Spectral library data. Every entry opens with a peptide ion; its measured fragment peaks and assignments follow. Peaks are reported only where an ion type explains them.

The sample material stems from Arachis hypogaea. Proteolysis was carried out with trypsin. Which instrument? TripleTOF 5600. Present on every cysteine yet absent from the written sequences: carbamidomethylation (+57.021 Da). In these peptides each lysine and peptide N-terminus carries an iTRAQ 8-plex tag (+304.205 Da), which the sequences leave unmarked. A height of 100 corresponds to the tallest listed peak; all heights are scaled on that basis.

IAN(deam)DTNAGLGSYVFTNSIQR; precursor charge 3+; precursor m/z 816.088
136.077,62 (immonium Y)
171.114,10 (internal GL)
175.120,30 (y1)
286.153,20 (y2-17)
303.181,14 (y2)
305.210,23 (whole tag)
390.307,9 (a1)
418.296,93 (b1)
489.333,55 (b2)
503.298,13 (y4)
600.310,9 (y5-17)
604.362,31 (b3)
617.332,32 (y5)
718.383,100 (y6)
820.422,23 (b5)
865.461,94 (y7)
934.476,35 (b6)
964.510,48 (y8)
1005.511,37 (b7)
1062.536,12 (b8)
1127.589,27 (y9)
1214.618,19 (y10)
1271.634,36 (y11)
1301.666,21 (b11-18)
Confidence: 98%

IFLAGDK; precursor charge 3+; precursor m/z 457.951
390.300,14 (a1)
418.298,100 (b1)
537.361,16 (a2)
565.362,68 (b2)
566.337,16 (y2)
623.374,8 (y3)
678.447,10 (b3)
694.402,15 (y4)
Confidence: 98%

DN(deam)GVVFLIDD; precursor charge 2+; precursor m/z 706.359
249.076,34 (y2)
305.215,21 (whole tag)
420.236,59 (b1)
535.268,64 (b2)
592.286,38 (b3)
691.348,91 (b4)
790.434,77 (b5)
937.506,100 (b6)
1050.590,66 (b7)
Confidence: 99%

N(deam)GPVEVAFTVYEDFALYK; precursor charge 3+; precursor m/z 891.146
136.075,33 (immonium Y)
408.144,31 (internal YED)
420.247,45 (b1)
477.265,33 (b2)
614.381,32 (y2)
673.371,25 (b4)
727.467,33 (y3)
802.424,41 (b5)
901.489,100 (b6)
945.574,21 (y5)
972.528,38 (b7)
1119.612,24 (b8)
1202.635,34 (b9-18)
1319.717,23 (b10)
1352.721,34 (y8)
Confidence: 99%